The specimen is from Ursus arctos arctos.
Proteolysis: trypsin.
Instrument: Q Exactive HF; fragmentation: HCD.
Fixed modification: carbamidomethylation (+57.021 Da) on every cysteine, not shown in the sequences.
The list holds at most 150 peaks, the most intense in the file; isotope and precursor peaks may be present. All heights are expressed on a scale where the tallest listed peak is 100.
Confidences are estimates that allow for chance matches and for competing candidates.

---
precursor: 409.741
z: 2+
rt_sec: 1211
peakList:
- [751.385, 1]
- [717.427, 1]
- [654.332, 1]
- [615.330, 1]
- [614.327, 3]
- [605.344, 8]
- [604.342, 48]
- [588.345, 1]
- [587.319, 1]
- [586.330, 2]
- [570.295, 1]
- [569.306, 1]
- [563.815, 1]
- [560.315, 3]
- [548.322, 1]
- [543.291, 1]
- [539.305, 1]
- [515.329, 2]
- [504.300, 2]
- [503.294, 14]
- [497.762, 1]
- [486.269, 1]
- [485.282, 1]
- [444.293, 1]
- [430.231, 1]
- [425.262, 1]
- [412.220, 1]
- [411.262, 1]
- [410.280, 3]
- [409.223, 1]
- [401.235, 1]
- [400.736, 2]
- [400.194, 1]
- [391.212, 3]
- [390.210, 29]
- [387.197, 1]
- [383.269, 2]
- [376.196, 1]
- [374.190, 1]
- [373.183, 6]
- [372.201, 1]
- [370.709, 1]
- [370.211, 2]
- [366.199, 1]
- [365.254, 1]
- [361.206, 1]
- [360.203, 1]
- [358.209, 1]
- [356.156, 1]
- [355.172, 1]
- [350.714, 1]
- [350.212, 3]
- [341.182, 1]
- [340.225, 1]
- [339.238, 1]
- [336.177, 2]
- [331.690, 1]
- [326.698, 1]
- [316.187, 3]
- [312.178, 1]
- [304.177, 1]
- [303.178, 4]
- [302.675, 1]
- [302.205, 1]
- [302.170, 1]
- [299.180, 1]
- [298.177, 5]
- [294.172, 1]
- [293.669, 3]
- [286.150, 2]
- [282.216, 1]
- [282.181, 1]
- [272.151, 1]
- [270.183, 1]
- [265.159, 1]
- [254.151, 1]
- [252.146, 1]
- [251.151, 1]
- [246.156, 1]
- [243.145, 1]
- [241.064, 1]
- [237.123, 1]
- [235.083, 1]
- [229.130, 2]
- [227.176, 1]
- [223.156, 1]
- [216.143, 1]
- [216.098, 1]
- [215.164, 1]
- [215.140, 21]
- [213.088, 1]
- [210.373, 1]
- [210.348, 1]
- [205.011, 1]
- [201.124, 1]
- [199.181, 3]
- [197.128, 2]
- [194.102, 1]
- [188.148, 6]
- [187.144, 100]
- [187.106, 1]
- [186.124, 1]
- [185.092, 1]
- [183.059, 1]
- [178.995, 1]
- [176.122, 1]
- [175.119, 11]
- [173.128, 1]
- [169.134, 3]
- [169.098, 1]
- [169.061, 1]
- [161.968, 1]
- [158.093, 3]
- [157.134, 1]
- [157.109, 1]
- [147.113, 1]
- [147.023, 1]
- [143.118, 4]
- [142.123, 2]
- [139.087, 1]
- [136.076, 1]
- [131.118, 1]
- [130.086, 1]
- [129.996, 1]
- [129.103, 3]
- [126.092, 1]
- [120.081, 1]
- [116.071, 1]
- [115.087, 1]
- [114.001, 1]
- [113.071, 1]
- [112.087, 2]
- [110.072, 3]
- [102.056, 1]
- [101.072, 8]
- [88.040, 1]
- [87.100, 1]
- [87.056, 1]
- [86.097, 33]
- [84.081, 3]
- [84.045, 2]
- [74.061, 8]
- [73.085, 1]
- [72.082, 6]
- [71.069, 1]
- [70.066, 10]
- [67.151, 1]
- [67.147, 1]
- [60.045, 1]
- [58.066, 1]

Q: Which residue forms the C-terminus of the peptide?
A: Arginine [R].

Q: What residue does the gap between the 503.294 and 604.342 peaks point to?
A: The peaks are 101.048 apart, matching threonine (T) with residue mass 101.048.

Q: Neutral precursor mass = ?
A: (m/z − 1.00728) × 2 = 817.467 Da.

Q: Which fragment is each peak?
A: y1 175.119; y2 246.156; y3 303.178; y4 390.210; y5 503.294; y6 604.342; y7 717.427; b2 215.140; b3 316.187; y1-H2O 157.109; y1-NH3 158.093; y2-NH3 229.130; y3-NH3 286.150; y4-H2O 372.201; y4-NH3 373.183; y5-H2O 485.282; y5-NH3 486.269; y5-H2O++ 243.145; y6-H2O 586.330; y6-NH3 587.319; y6-H2O++ 293.669; y7-H2O++ 350.212; b2-H2O 197.128; b3-H2O 298.177; a1 74.061; a2 187.144; parent-H2O++ 400.736; int IS-CO 173.128; int IS 201.124; int SGA 216.098; int TIS 302.170; imm. S 60.045; imm. L/I 86.097; imm. R-NH3 112.087; imm. L/I isotope 87.100; y1 isotope 176.122; a2 isotope 188.148; b2 isotope 216.143; y6-H2O++ isotope 294.172; b3-H2O isotope 299.180; y7-H2O++ isotope 350.714; y4-NH3 isotope 374.190; y4 isotope 391.212; parent-H2O++ isotope 401.235; y5 isotope 504.300; y6 isotope 605.344

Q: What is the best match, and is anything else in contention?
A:
#1 TLTISGAR | 99%

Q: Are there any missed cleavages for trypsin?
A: None.

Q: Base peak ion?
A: mz=187.144; ion=a2; description=the first 2 residues (TL), charge 1+, minus CO

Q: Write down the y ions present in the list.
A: y1, y2, y3, y4, y5, y6 and y7.

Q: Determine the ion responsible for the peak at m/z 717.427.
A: The peak at m/z 717.427 comes from y7, that is, the last 7 residues (LTISGAR), charge 1+.